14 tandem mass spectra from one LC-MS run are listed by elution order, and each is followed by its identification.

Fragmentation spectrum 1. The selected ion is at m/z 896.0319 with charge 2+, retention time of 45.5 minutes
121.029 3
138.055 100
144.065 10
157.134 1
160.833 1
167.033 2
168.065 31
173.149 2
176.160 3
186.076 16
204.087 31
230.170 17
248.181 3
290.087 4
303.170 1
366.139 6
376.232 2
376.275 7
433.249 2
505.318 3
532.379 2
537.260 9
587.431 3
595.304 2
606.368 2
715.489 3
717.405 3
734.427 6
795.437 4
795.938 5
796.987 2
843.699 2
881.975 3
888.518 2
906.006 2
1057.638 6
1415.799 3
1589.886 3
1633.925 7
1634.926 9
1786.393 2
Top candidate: [TMT6plex]-K[TMT6plex]QVQDQTEK[TMT6plex], 90%
Error: -0.8 ppm
Explained intensity: 16%
Ions assigned: {"230.170": "whole tag", "376.275": "y1", "734.427": "y4", "1057.638": "b5", "587.431": "b1", "505.318": "y2", "1415.799": "b8", "717.405": "y4-NH3", "715.489": "b2", "606.368": "y3"}

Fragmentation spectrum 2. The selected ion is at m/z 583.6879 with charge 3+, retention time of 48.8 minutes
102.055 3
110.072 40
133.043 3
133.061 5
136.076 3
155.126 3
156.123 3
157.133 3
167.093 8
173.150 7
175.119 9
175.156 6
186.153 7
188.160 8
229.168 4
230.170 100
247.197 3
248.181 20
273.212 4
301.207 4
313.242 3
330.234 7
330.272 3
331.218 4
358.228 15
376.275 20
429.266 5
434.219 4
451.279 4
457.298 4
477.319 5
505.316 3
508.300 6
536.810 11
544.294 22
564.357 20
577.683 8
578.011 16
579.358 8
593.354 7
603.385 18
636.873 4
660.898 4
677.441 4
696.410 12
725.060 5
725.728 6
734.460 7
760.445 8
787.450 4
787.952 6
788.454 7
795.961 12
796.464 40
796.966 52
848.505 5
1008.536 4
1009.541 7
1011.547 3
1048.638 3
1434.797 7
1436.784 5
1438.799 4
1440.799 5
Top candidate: [TMT6plex]-QADK[TMT6plex]NGISTK[TMT6plex], 99%
Error: +1.0 ppm
Explained intensity: 44%
Ions assigned: {"230.170": "whole tag", "544.294": "b3", "376.275": "y1", "564.357": "y3", "603.385": "y7++", "578.011": "parent-NH3+++", "358.228": "b1", "536.810": "b6++", "577.683": "parent-H2O+++", "330.234": "a1", "593.354": "b7++", "734.460": "y5", "508.300": "b5++", "848.505": "y6", "477.319": "y2", "429.266": "b2", "451.279": "b4++", "660.898": "y8++", "636.873": "b8++", "677.441": "y4"}

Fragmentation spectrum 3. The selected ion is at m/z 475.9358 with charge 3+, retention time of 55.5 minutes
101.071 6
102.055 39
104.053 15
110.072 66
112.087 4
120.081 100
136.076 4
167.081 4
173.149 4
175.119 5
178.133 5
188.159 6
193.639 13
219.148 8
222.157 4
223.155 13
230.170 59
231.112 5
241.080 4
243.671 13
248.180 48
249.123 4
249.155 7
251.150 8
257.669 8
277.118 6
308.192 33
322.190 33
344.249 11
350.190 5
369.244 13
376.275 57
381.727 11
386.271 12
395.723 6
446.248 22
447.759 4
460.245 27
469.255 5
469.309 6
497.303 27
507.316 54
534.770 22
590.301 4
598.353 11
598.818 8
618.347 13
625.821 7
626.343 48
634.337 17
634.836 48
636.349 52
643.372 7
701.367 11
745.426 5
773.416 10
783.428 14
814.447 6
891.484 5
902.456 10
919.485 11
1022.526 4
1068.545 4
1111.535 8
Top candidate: [TMT6plex]-RQEFEMK[TMT6plex], 99%
Error: +0.3 ppm
Explained intensity: 54%
Ions assigned: {"120.081": "Imm-F", "230.170": "whole tag", "376.275": "y1", "507.316": "y2", "626.343": "b3-NH3", "102.055": "Imm-E", "322.190": "b3++", "460.245": "b5++", "497.303": "b2-NH3", "104.053": "Imm-M", "783.428": "y4", "618.347": "y3-H2O", "193.639": "b1++", "386.271": "b1", "919.485": "b5", "773.416": "b4-NH3", "902.456": "b5-NH3", "257.669": "b2++", "643.372": "b3", "249.155": "b2-NH3++", "101.071": "Imm-Q", "395.723": "b4++", "277.118": "int EF", "891.484": "a5", "1022.526": "y6-H2O", "249.123": "int EF-CO", "112.087": "Imm-R-NH3"}

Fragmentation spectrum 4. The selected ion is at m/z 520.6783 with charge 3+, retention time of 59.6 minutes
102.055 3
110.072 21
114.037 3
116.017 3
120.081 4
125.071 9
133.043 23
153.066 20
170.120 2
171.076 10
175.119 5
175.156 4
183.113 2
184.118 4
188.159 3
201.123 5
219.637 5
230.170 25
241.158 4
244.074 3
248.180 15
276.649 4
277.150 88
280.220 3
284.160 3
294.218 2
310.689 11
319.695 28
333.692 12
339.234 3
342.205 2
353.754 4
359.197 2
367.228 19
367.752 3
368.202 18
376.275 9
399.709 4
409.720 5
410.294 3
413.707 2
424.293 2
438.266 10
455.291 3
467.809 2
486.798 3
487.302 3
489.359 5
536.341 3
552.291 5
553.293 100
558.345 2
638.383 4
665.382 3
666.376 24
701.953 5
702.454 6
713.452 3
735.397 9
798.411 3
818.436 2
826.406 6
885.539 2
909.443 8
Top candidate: [TMT6plex]-K[TMT6plex]FISHIK[TMT6plex], 90%
Error: -2.4 ppm
Explained intensity: 14%
Ions assigned: {"230.170": "whole tag", "110.072": "Imm-H", "376.275": "y1", "489.359": "y2", "120.081": "Imm-F", "487.302": "y6++", "367.752": "b2++", "713.452": "y4", "536.341": "b5++", "424.293": "b3++", "294.218": "b1++", "467.809": "b4++"}

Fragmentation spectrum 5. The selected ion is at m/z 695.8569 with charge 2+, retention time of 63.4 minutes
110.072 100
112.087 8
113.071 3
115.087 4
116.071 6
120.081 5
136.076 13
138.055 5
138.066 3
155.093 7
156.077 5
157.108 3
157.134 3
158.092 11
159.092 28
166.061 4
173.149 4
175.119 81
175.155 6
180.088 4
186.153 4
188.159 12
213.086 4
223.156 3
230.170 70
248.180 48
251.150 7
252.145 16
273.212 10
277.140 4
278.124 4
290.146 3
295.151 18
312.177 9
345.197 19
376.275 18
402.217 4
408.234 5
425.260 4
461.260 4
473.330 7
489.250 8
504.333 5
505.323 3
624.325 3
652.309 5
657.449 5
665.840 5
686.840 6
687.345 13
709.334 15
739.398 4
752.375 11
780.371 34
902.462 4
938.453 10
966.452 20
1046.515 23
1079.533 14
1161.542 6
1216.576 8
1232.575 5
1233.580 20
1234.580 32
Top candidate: [TMT6plex]-DGSYGAWLHR, 99%
Error: +0.0 ppm
Explained intensity: 65%
Ions assigned: {"110.072": "Imm-H", "175.119": "y1", "230.170": "whole tag", "780.371": "b6", "159.092": "Imm-W", "1046.515": "y9", "966.452": "b7", "345.197": "b1", "295.151": "y2-NH3", "709.334": "b5", "1079.533": "b8", "687.345": "parent-NH3++", "136.076": "Imm-Y", "752.375": "a6", "158.092": "y1-NH3", "938.453": "a7", "312.177": "y2", "489.250": "b3", "112.087": "Imm-R-NH3", "251.150": "int LH", "652.309": "b4", "408.234": "y3-NH3", "739.398": "y6", "425.260": "y3", "402.217": "b2", "902.462": "y7", "157.108": "y1-H2O", "223.156": "int LH-CO"}

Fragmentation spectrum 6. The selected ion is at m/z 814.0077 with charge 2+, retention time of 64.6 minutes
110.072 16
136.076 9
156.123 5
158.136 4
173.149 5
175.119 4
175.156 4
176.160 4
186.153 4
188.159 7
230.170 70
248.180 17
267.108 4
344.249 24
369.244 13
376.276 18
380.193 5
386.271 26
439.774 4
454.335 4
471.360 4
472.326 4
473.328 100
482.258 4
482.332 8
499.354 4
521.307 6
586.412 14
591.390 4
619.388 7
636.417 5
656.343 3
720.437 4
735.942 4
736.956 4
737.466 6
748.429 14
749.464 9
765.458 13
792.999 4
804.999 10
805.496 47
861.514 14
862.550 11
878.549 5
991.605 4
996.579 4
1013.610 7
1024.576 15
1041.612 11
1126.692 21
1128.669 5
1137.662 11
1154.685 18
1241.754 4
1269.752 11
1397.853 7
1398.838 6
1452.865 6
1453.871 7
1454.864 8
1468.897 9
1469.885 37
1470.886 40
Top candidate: [TMT6plex]-RIHELYLPK[TMT6plex], 99%
Error: -0.9 ppm
Explained intensity: 67%
Ions assigned: {"473.328": "y2", "230.170": "whole tag", "805.496": "parent-NH3++", "386.271": "b1", "1126.692": "a7", "1154.685": "b7", "376.276": "y1", "110.072": "Imm-H", "1024.576": "b6-NH3", "748.429": "b4-NH3", "586.412": "y3", "861.514": "b5-NH3", "765.458": "b4", "862.550": "y5", "1041.612": "b6", "1137.662": "b7-NH3", "804.999": "parent-H2O++", "749.464": "y4", "136.076": "Imm-Y", "482.332": "b2-NH3", "619.388": "b3-NH3", "1013.610": "a6", "737.466": "a4", "521.307": "b6++", "1128.669": "y7", "636.417": "b3", "878.549": "b5", "380.193": "int IHE", "991.605": "y6", "439.774": "b5++", "499.354": "b2", "267.108": "int HE", "471.360": "a2", "1241.754": "y8"}

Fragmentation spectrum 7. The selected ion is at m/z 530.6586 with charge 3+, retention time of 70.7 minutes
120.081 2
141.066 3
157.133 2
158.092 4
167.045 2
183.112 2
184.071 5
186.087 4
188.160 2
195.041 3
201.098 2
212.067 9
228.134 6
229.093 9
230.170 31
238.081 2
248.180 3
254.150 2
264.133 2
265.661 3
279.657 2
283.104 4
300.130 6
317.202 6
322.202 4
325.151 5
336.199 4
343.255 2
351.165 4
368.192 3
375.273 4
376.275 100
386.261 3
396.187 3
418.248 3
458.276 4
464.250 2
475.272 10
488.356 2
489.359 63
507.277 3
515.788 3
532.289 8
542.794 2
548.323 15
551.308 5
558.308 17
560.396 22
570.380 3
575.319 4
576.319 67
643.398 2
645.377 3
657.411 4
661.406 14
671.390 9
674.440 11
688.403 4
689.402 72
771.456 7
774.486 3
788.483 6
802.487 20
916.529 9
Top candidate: [TMT6plex]-STGTLLNNAIK[TMT6plex], 99%
Error: -0.9 ppm
Explained intensity: 80%
Ions assigned: {"376.275": "y1", "689.402": "b5", "576.319": "b4", "489.359": "y2", "230.170": "whole tag", "560.396": "y3", "802.487": "b6", "558.308": "b4-H2O", "548.323": "a4", "661.406": "a5", "674.440": "y4", "475.272": "b3", "671.390": "b5-H2O", "916.529": "b7", "229.093": "int NN", "771.456": "y5-NH3", "228.134": "int LN", "788.483": "y5", "300.130": "int NNA", "317.202": "b1", "657.411": "y4-NH3", "158.092": "int NA-CO", "186.087": "int NA", "418.248": "b2", "201.098": "int NN-CO"}

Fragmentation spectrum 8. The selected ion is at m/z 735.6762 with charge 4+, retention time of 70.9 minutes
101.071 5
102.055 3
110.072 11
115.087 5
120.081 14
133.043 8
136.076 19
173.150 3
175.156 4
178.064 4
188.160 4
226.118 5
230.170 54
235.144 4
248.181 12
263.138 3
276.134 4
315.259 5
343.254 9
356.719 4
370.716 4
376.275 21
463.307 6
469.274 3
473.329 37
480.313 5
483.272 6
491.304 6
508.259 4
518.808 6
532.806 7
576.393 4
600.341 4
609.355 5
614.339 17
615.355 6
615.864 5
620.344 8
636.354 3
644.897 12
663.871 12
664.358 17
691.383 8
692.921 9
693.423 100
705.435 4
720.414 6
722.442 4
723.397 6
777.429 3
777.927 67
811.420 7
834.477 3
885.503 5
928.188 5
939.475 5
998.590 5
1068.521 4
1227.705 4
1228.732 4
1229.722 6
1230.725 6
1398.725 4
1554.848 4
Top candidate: [TMT6plex]-GPAREPQVYVLDPPK[TMT6plex]EELSK[TMT6plex], 99%
Error: +0.7 ppm
Explained intensity: 57%
Ions assigned: {"693.423": "y8++", "777.927": "b12++", "230.170": "whole tag", "376.275": "y1", "136.076": "Imm-Y", "614.339": "b9++", "644.897": "y7++", "663.871": "b10++", "532.806": "b8++", "723.397": "b5-NH3", "483.272": "b7++", "463.307": "y2", "720.414": "b11++", "226.118": "int PQ", "101.071": "Imm-Q", "705.435": "y4", "576.393": "y3", "1554.848": "b12", "370.716": "b5++", "235.144": "int VY-CO", "263.138": "int VY", "834.477": "y5", "102.055": "Imm-E"}
Likely co-fragmented peptide: [TMT6plex]-IHELYLPK[TMT6plex] (2+), giving y2 473.329, b2 480.313, b3 609.355, b4 722.442, b5 885.503, b6 998.590

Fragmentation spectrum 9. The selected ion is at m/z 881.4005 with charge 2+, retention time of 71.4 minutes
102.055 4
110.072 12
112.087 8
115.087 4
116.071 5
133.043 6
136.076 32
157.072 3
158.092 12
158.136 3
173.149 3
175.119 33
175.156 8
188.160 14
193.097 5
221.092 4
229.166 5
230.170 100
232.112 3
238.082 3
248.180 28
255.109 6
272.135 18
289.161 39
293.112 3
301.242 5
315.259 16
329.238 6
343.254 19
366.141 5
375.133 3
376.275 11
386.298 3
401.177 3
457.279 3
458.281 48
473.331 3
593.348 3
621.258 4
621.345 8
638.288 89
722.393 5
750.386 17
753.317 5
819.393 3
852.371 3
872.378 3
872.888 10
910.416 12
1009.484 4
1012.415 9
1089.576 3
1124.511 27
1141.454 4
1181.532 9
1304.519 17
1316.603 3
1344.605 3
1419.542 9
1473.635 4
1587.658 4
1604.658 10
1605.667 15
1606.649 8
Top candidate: [TMT6plex]-LDYEC[Carbamidomethyl]VDGYENR, 99%
Error: -0.8 ppm
Explained intensity: 77%
Ions assigned: {"230.170": "whole tag", "638.288": "y5", "458.281": "b2", "289.161": "y2", "175.119": "y1", "136.076": "Imm-Y", "1124.511": "b7", "343.254": "b1", "272.135": "y2-NH3", "1304.519": "y10", "750.386": "b4", "315.259": "a1", "910.416": "b5", "158.092": "y1-NH3", "872.888": "parent-NH3++", "1181.532": "b8", "1419.542": "y11", "1012.415": "y8", "112.087": "Imm-R-NH3", "621.345": "b3", "133.043": "Imm-C(cam)", "193.097": "int GY-CO", "722.393": "a4", "753.317": "y6", "221.092": "int GY", "621.258": "y5-NH3", "1009.484": "b6", "102.055": "Imm-E", "1141.454": "y9", "1473.635": "b10", "293.112": "int YE", "1344.605": "b9", "1316.603": "a9", "593.348": "a3", "401.177": "y3-NH3", "375.133": "int C[Carbamidomethyl]VD"}

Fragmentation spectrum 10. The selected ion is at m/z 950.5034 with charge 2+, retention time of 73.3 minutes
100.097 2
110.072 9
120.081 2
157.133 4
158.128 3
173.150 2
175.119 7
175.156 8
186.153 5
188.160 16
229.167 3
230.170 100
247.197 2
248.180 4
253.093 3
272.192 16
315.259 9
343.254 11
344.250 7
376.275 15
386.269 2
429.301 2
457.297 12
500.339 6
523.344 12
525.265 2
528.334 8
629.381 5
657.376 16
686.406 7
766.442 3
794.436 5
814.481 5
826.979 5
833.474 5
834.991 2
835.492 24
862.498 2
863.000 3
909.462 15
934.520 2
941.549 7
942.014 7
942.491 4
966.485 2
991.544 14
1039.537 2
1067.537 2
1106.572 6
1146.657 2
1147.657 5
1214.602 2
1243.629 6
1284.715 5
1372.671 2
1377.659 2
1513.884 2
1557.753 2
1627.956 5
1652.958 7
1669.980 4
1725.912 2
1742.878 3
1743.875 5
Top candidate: [TMT6plex]-LNAEHDGTFYFK[TMT6plex], 99%
Error: -0.5 ppm
Explained intensity: 61%
Ions assigned: {"230.170": "whole tag", "657.376": "b4", "376.275": "y1", "909.462": "b6", "991.544": "y6", "457.297": "b2", "523.344": "y2", "343.254": "b1", "110.072": "Imm-H", "315.259": "a1", "528.334": "b3", "686.406": "y3", "1106.572": "y7", "1243.629": "y8", "500.339": "a3", "629.381": "a4", "794.436": "b5", "833.474": "y4", "766.442": "a5", "1067.537": "b8", "429.301": "a2", "1377.659": "b10", "966.485": "b7", "1214.602": "b9", "1372.671": "y9", "934.520": "y5", "120.081": "Imm-F", "1557.753": "y11", "1039.537": "a8", "525.265": "b8-H2O++"}

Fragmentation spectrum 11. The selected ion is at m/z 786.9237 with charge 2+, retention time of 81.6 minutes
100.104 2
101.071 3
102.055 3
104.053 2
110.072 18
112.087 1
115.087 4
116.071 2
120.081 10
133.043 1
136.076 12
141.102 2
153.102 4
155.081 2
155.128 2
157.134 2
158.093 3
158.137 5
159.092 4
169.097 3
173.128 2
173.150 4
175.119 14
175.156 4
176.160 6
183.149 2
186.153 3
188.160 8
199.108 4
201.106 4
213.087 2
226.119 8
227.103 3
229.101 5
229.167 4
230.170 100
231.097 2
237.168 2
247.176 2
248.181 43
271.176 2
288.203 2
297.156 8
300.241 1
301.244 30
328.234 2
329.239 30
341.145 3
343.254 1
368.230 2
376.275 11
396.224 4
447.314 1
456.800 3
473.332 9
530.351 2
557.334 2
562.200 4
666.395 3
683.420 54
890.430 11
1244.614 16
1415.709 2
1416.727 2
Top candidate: [TMT6plex]-VPMMSDPQAVLR, 90%
Error: -2.4 ppm
Explained intensity: 57%
Ions assigned: {"230.170": "whole tag", "683.420": "y6", "329.239": "b1", "301.244": "a1", "1244.614": "y11", "175.119": "y1", "890.430": "b6", "297.156": "int PQA", "562.200": "int PMMSD", "396.224": "int PQAV", "101.071": "Imm-Q", "341.145": "int DPQ", "666.395": "y6-NH3", "158.093": "y1-NH3", "271.176": "y2-NH3", "557.334": "b3", "104.053": "Imm-M", "288.203": "y2", "112.087": "Imm-R-NH3"}

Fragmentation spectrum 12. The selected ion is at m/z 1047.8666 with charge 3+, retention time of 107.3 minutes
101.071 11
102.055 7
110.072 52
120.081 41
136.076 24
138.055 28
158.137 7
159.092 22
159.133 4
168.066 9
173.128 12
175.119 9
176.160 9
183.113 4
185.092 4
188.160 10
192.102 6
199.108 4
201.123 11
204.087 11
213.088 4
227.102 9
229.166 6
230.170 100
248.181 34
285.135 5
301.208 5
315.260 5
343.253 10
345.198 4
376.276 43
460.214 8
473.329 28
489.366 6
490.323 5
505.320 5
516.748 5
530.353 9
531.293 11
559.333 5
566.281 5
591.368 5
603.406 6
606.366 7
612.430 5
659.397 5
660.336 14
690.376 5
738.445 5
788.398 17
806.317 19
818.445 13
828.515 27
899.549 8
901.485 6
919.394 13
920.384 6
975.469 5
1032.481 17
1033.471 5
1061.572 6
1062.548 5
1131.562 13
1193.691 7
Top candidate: [TMT6plex]-DDAC[Carbamidomethyl]DLLVANNYFAHFFAPQNLK[TMT6plex], 99%
Error: -0.5 ppm
Explained intensity: 48%
Ions assigned: {"230.170": "whole tag", "110.072": "Imm-H", "376.276": "y1", "120.081": "Imm-F", "828.515": "y5", "136.076": "Imm-Y", "806.317": "b5", "1032.481": "b7", "1131.562": "b8", "919.394": "b6", "101.071": "Imm-Q", "899.549": "y6", "1193.691": "y8", "489.366": "y2", "603.406": "y3", "345.198": "b1"}

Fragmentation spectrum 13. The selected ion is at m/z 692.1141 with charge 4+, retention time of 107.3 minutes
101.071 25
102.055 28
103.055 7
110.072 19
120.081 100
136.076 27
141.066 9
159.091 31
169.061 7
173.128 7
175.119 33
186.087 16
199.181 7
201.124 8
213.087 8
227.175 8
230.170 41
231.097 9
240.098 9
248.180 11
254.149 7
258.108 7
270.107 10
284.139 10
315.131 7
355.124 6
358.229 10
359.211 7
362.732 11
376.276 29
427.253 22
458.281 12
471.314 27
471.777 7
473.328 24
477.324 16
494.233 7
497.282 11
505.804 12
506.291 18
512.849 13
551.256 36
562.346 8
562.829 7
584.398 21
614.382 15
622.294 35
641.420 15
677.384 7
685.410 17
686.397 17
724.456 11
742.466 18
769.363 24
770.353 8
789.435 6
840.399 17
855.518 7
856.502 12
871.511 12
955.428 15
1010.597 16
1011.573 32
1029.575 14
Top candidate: [TMT6plex]-GAILGTEASIILGQEQDAFAGGFDR, 99%
Error: +1.4 ppm
Explained intensity: 57%
Ions assigned: {"120.081": "Imm-F", "230.170": "whole tag", "551.256": "y5", "622.294": "y6", "175.119": "y1", "1011.573": "b9-H2O", "102.055": "Imm-E", "471.314": "b3", "101.071": "Imm-Q", "769.363": "y7", "584.398": "b4", "742.466": "b6", "840.399": "y8", "186.087": "int GQ", "955.428": "y9", "641.420": "b5", "1029.575": "b9", "871.511": "b7", "724.456": "b6-H2O", "358.229": "b2", "240.098": "int QE-H2O", "231.097": "int TE", "227.175": "int IL", "201.124": "int SI", "213.087": "int TE-H2O", "494.233": "y4", "258.108": "int QE", "199.181": "int IL-CO", "173.128": "int SI-CO", "315.131": "int GQE"}

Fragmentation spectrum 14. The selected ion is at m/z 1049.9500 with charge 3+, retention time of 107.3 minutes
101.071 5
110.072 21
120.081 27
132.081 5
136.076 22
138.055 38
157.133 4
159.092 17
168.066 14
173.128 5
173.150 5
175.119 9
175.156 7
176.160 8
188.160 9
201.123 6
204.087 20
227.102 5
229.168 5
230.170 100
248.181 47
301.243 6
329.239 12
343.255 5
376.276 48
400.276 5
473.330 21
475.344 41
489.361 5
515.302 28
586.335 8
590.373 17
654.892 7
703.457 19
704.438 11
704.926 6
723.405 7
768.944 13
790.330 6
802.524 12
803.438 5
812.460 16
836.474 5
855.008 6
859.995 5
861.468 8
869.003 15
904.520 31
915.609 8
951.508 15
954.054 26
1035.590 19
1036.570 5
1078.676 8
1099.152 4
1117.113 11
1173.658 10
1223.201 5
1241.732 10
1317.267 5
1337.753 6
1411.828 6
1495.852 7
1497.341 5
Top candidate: [TMT6plex]-VADAHLDK[TMT6plex]VESIAVYYLVLDVK[TMT6plex], 99%
Error: +2.6 ppm
Explained intensity: 64%
Ions assigned: {"230.170": "whole tag", "376.276": "y1", "475.344": "y2", "904.520": "b13++", "515.302": "b3", "954.054": "b14++", "136.076": "Imm-Y", "110.072": "Imm-H", "703.457": "y4", "1035.590": "b15++", "590.373": "y3", "812.460": "b11++", "869.003": "b12++", "951.508": "b7", "768.944": "b10++", "802.524": "y5", "329.239": "b1", "1117.113": "b16++", "1173.658": "b17++", "1241.732": "y8", "915.609": "y6", "1078.676": "y7", "586.335": "b4", "654.892": "b8++", "723.405": "b5", "1411.828": "y10", "201.123": "int SI", "301.243": "a1", "1223.201": "b18++", "1317.267": "y19++", "859.995": "b12-H2O++", "400.276": "b2", "173.128": "int SI-CO", "836.474": "b6"}

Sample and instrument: The sample material stems from Bos taurus. Sample conditions: material: serum. Peptides were generated by digestion with trypsin. Measured on Q Exactive.